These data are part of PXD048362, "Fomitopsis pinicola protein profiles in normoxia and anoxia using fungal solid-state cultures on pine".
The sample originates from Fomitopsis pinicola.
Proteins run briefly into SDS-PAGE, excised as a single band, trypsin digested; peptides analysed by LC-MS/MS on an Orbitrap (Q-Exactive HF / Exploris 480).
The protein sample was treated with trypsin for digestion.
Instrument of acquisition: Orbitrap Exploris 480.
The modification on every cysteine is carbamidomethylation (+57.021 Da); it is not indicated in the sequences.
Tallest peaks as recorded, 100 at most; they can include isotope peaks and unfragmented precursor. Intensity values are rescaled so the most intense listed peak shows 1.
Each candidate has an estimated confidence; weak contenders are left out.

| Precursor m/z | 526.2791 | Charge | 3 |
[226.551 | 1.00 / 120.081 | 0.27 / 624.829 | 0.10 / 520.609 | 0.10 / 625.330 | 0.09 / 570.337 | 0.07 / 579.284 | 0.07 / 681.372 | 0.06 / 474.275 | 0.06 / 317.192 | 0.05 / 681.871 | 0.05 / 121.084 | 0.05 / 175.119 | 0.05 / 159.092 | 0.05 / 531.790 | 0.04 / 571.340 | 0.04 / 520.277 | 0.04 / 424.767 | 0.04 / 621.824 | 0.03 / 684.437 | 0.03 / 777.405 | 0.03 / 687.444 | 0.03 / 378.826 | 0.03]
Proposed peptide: QSLWDRLVFDAAR
Reliability: 99%
Next best: none in contention
Calculated monoisotopic mass: 1575.8158 Da
Bond coverage: 7 of 12
Fragment ions:
120.081	imm. F
121.084	imm. F isotope
159.092	imm. W
175.119	y1
317.192	y3
474.275	y8^2+
520.277	p-18^3+
520.609	p-17^3+
531.790	y9^2+
579.284	y5
621.824	b10-18^2+
624.829	y10^2+
625.330	y10^2+ isotope
681.372	y11^2+
681.871	y11^2+ isotope